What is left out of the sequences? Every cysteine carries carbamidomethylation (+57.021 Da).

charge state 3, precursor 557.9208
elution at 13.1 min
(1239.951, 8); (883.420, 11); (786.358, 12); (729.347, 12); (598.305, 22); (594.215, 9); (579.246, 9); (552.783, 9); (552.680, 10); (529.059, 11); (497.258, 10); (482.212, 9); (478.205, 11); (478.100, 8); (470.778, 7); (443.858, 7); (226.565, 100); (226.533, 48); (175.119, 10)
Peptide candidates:
- M[Oxidation]FHDKNPGMTQGHR | 90%
Chemical formula: C69H106N24O21S2 | Mass error: -0.0 ppm | Explained intensity: 26% | Bond coverage: 6 of 13 | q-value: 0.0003 | Precursor neutral mass: 1670.741 Da | Residues the ladder does not order: M1-N6, Q11-H13
Peak assignments: y1 at 175.119, y4 at 497.258, y5 at 598.305, y6 at 729.347, y7 at 786.358, y8 at 883.420, b10-H2O(2+) at 579.246

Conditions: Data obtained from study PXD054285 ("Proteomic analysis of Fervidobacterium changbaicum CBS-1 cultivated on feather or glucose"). Derived from Fervidobacterium changbaicum. Recorded for this sample: strain: CBS-1; genome: CP026721. Proteolytic enzyme: trypsin. Data acquired on Orbitrap Exploris 480.